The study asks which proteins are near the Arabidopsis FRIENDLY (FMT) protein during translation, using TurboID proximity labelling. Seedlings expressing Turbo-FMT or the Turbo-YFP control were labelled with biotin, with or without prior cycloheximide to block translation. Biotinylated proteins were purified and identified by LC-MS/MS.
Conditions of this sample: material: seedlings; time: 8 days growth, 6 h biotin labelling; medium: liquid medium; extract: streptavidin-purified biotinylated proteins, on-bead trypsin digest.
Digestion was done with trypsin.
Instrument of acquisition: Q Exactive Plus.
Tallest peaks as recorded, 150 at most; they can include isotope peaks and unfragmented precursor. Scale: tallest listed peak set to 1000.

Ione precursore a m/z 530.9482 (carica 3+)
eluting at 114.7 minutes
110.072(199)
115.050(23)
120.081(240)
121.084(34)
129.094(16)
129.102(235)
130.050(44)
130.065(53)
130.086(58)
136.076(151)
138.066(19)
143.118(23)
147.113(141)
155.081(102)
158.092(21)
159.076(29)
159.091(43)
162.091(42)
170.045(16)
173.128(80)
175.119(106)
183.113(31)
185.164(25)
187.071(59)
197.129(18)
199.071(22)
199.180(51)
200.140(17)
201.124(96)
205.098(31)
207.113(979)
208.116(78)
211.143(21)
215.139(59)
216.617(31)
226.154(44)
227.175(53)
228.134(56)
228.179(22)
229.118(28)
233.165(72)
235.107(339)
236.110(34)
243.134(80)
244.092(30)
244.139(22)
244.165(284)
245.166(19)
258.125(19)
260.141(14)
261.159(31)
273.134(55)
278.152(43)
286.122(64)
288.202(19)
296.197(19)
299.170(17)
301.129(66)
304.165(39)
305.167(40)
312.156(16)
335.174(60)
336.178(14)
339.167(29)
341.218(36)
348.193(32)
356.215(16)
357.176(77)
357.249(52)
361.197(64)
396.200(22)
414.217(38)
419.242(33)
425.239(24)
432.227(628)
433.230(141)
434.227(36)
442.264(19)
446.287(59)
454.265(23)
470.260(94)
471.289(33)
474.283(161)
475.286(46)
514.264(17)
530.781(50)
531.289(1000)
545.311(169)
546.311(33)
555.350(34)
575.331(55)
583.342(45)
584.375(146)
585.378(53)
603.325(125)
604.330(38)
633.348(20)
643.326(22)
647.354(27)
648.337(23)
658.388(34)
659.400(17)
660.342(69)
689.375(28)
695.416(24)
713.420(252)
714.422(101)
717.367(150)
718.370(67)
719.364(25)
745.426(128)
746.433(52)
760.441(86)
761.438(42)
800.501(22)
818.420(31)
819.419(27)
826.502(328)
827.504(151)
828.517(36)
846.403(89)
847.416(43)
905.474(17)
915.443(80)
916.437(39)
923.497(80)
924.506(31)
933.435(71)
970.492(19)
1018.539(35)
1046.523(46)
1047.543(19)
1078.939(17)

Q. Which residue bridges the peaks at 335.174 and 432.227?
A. The match is proline (P): gap 97.053, residue mass 97.053.

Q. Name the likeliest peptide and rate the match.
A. RFGLEGGESLIPGMK, probability 99%

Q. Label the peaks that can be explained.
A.
immonium F: 120.081
immonium F isotope: 121.084
y1-H2O: 129.102
y1-NH3: 130.086
y1: 147.113
y4++: 216.617
internal EGG: 244.092
y2-H2O: 260.141
y2: 278.152
internal PGM: 286.122
y3: 335.174
y3 isotope: 336.178
internal GLEG: 357.176
b3: 361.197
y4-H2O: 414.217
y4: 432.227
y4 isotope: 433.230
a4: 446.287
b4: 474.283
b4 isotope: 475.286
y5: 545.311
y5 isotope: 546.311
a5: 575.331
b5: 603.325
b5 isotope: 604.330
b13-H2O++: 648.337
y6: 658.388
b6: 660.342
a7: 689.375
b7: 717.367
b7 isotope: 718.370
y7: 745.426
y7 isotope: 746.433
a8: 818.420
a8 isotope: 819.419
b8: 846.403
b9: 933.435
y10-H2O: 970.492
b10: 1046.523

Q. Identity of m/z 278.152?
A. You are looking at y2 at m/z 278.152, which corresponds to the last 2 residues (MK), charge 1+.